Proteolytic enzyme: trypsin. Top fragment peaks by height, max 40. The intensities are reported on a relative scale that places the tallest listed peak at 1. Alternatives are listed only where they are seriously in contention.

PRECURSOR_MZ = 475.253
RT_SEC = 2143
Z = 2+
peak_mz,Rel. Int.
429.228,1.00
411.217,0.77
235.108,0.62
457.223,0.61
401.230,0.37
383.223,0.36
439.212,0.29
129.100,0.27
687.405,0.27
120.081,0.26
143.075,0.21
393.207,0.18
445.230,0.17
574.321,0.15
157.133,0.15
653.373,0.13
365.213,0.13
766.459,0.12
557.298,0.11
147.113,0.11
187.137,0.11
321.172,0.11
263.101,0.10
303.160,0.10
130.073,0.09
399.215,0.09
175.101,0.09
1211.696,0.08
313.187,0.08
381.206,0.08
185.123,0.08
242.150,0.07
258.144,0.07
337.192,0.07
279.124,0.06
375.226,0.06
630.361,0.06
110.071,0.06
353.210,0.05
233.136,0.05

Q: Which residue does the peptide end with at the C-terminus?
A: Lysine (K).

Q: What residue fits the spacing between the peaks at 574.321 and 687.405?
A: Between the peaks lies a gap of 113.084, matching leucine or isoleucine (L/I), for which the residue mass is 113.084.

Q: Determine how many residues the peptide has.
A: It contains 8 residues.

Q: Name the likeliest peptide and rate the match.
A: DFLQAVEK
P(correct): 95%
Close rivals: nothing close

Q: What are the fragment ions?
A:
120.081  immonium F
147.113  y1
235.108  a2
258.144  y2-H2O
263.101  b2
313.187  internal LQA
375.226  y3
429.228  y4-NH3
557.298  y5-NH3
574.321  y5
687.405  y6

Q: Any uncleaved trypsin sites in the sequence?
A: Missed sites: 0.

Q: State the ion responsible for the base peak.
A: m/z 429.228 is y4-NH3: the last 4 residues (AVEK), charge 1+ after loss of ammonia.

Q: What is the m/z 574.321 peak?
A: The peak at m/z 574.321 comes from y5, that is, the last 5 residues (QAVEK), charge 1+.

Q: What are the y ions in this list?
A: y1, y3, y5 and y6.